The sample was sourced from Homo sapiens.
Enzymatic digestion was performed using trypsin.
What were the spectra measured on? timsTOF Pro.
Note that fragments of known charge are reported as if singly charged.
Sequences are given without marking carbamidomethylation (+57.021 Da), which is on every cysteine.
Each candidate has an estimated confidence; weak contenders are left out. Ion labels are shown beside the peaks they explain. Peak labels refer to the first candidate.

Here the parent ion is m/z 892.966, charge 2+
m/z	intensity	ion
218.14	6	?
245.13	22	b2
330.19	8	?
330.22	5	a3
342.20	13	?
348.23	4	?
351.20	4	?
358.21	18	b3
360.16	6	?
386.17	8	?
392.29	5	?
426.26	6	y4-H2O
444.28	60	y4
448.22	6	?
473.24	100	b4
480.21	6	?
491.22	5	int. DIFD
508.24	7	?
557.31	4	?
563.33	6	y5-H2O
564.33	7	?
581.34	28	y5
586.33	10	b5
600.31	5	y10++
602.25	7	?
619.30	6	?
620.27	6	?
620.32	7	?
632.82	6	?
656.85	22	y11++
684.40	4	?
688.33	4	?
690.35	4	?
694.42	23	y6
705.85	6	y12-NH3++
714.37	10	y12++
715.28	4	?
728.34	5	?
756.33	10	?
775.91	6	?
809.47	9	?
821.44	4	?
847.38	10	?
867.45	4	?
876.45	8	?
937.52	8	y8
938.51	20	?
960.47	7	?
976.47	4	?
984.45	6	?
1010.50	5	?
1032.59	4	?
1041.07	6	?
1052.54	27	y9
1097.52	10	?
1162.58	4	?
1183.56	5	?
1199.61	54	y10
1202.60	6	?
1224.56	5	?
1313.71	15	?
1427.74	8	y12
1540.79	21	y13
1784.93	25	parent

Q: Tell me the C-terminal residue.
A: Lysine, i.e. K.

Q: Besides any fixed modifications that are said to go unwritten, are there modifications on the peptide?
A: No, nothing to report.

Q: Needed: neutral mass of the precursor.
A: In daltons, 1783.917, from (m/z − 1.00728) × 2.

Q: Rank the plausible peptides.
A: MLLDIFDENLHPLSK, 99%

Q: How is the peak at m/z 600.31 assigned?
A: Ion y10++ is the peak at m/z 600.31: the last 10 residues (FDENLHPLSK), charge 2+.

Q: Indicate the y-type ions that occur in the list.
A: y4, y5, y6, y8, y9, y10, y11, y12 and y13.

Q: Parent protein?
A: Cyclin-Y (CCNY, Q8ND76), residues 140 to 154.